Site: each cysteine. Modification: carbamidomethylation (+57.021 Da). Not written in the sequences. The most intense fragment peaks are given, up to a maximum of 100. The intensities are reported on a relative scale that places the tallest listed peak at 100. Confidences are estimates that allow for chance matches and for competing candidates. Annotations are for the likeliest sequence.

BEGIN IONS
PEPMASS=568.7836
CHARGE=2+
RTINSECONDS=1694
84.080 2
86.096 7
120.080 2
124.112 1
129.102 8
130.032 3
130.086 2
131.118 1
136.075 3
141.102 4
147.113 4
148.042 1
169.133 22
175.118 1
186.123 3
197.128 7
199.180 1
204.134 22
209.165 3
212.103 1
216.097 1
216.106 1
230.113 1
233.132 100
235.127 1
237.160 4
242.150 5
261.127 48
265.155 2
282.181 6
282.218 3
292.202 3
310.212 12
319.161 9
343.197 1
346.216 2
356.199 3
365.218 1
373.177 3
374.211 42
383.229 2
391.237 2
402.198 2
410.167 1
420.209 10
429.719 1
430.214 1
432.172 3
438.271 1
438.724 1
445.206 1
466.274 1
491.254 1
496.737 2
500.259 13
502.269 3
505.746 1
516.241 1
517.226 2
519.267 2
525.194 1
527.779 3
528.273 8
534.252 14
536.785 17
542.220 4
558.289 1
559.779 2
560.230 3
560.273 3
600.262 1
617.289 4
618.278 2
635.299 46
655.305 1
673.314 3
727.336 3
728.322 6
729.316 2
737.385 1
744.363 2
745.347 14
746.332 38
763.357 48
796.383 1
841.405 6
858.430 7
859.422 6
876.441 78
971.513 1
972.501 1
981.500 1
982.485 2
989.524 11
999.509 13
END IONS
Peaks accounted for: y1 at 147.113, y2 at 204.134, y3 at 319.161, y4 at 420.209, y5 at 534.252, y6 at 635.299, y7 at 763.357, y8 at 876.441, y8++ at 438.724, y9 at 989.524, b2 at 261.127, b3 at 374.211, b4 at 502.269, y1-H2O at 129.102, y1-NH3 at 130.086, y2-H2O at 186.123, y4-H2O at 402.198, y5-H2O at 516.241, y5-NH3 at 517.226, y6-H2O at 617.289, y6-NH3 at 618.278, y7-H2O at 745.347, y7-NH3 at 746.332, y7-H2O++ at 373.177, y8-H2O at 858.430, y8-NH3 at 859.422, y8-H2O++ at 429.719, y8-NH3++ at 430.214, y9-H2O at 971.513, y9-NH3 at 972.501, b2-CH4SO at 197.128, b3-CH4SO at 310.212, b3-H2O at 356.199, b4-CH4SO at 438.271, a2 at 233.132, a3 at 346.216, p-CH4SO++ at 536.785, p-H2O++ at 559.779, p-NH3++ at 560.273, internal QT-H2O at 212.103, internal TN at 216.097, internal QT at 230.113, internal LQ at 242.150, internal LQT at 343.197, internal TNTD at 432.172, internal QTNT at 445.206, immonium K-NH3 at 84.080, immonium L/I at 86.096
Call: M(+15.99)LLQTNTDGK [confident, 99%]
Modified residues: oxidation on M1
Molecular formula: C46H81N13O18S
Theoretical neutral mass: 1135.5543 Da
Error: -1.5 ppm
Bond coverage: 9 of 9
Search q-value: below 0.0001
Observed mass: 1135.553 Da
Order not fixed by the main ion series: none

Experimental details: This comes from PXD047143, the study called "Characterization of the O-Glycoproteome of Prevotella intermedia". Origin (species): Prevotella intermedia ATCC 25611 = DSM 20706. Experimental condition: strain: ATCC 25611. enzyme=trypsin. The peptides were measured on Orbitrap Fusion Lumos.